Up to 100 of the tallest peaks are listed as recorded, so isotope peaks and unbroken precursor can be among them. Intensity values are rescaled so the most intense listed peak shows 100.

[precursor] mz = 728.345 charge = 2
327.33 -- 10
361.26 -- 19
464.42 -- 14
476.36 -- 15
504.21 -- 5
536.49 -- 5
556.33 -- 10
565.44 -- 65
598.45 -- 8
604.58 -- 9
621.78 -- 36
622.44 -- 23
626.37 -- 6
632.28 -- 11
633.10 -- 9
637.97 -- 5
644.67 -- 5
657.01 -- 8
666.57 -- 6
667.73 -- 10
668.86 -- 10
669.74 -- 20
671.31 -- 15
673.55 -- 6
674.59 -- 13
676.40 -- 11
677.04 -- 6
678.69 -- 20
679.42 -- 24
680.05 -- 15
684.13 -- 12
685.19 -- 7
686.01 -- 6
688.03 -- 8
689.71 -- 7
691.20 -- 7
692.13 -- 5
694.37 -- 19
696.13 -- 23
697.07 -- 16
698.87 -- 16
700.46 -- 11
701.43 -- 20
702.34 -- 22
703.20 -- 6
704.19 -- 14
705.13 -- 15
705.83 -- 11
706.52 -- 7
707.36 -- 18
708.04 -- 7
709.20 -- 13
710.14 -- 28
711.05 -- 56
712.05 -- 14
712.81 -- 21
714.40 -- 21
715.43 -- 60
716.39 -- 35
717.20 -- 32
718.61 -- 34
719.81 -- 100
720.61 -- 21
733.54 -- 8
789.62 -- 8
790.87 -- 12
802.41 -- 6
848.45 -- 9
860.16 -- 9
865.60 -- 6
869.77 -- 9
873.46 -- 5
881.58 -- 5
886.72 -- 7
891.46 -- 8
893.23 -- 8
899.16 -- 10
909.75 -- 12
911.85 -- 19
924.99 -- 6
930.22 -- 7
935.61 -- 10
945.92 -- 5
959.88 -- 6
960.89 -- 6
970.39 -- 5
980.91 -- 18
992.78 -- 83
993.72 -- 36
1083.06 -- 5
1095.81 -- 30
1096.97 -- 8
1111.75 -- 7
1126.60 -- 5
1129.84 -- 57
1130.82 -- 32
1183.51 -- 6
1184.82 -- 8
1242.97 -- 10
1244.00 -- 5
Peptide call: NVIHGSDSVAN[+0.9840]GER
Estimated probability: 0.98
Close rivals: none close
Molecular formula: C58H94N20O24 | Monoisotopic mass: 1454.6750 Da | Explained intensity: 34% | Backbone bonds with an ion: 9 of 13 | Neutral mass: 1454.675 Da | Residues whose order the peaks leave open: N1-V2, S8-V9, G12-R14
Explained peaks:
361.26 → y3
476.36 → y4
733.54 → y7
848.45 → y8
935.61 → y9
992.78 → y10
1129.84 → y11
565.44 → y11 2+
1242.97 → y12
327.33 → b3
464.42 → b4
909.75 → b9
980.91 → b10
1095.81 → b11
1111.75 → y11-H2O
706.52 → b7-NH3
719.81 → prec-H2O 2+
993.72 → y10 M+1
1096.97 → b11 M+1
1130.82 → y11 M+1
1244.00 → y12 M+1

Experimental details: The sample analysed here came from Selaginella moellendorffii. Conditions of this sample: run type: fraction series; material: green tissue; extract: native protein extract, size exclusion chromatography; fraction: SEC fraction 20. Protease for the digest: trypsin. Mass spectrometer used: Orbitrap Fusion Lumos. The fragment scans are low resolution (about ±0.5 m/z).